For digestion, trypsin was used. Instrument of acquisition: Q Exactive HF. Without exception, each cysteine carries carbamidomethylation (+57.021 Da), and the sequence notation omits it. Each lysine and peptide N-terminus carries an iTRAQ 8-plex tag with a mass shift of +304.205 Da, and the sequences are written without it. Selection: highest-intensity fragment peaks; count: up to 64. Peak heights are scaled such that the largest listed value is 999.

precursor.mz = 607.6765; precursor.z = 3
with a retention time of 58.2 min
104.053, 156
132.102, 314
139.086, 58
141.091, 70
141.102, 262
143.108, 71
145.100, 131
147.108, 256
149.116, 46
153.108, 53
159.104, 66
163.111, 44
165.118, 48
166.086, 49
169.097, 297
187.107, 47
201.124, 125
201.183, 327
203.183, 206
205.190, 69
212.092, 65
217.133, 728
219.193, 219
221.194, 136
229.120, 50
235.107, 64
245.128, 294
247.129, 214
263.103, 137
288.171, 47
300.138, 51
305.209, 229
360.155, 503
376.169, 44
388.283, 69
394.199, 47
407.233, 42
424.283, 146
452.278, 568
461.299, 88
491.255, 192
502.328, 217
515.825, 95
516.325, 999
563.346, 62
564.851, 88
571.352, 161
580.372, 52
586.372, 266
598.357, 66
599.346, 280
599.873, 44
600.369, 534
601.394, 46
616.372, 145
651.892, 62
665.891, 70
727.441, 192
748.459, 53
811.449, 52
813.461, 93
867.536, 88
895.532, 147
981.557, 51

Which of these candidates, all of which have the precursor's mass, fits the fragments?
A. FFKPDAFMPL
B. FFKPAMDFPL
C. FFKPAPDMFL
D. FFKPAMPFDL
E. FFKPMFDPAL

Option D. Series b and y, matched ions: 5 for A, 8 for B, 6 for C, 10 for D and 5 for E.

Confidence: very high
Ions assigned: imm M at 104.05, y1 at 132.10, y2-H2O at 229.12, y2 at 247.13, int. PAM at 300.14, intact tag at 305.21, int. PFD at 360.16, int. MPF at 376.17, y3 at 394.20, a1 at 424.28, b1 at 452.28, y4 at 491.26, b3 2+ at 516.33, b4 2+ at 564.85, a2 at 571.35, b2 at 599.35, b5 2+ at 600.37, int. KPA at 601.39, b6 2+ at 665.89, int. FKPA at 748.46